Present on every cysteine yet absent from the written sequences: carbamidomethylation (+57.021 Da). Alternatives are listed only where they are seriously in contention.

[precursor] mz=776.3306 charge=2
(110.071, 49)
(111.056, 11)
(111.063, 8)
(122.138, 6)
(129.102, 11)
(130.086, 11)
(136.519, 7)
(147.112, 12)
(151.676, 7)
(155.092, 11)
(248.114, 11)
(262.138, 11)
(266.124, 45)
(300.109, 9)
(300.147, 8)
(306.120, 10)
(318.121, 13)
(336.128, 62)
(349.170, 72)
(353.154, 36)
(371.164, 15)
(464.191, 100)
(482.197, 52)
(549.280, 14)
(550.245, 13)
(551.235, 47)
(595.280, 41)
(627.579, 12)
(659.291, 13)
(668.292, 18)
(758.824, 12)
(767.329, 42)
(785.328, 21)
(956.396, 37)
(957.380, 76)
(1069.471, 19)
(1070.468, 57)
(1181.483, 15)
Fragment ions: [(147.11, "y1"), (262.14, "y2"), (349.17, "y3"), (551.24, "y5"), (785.33, "y7"), (957.38, "y9"), (1070.47, "y10"), (668.29, "y12 2+"), (482.20, "b4"), (595.28, "b5"), (767.33, "b7"), (129.10, "y1-H2O"), (130.09, "y1-NH3"), (1181.48, "y11-NH3"), (659.29, "y12-H2O 2+"), (336.13, "b3-H2O"), (266.12, "int. HQ"), (353.15, "int. SHQ"), (110.07, "immonium H")]
ID: ESHQIGDAYSN[+0.9840]SDK [0.99]
Chemical formula: C63H94N18O28
Precursor error: -1.2 ppm
Explained intensity: 68%
Cleavages seen: 8 of 13
From protein: Fin bud initiation factor homolog (FIBIN, Q8TAL6)
Residues: 122-135
Species: Homo sapiens
Neutral mass: 1550.647 Da

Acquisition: Sample source (organism): Homo sapiens. Protease: trypsin. The experiment used HCD for fragmentation.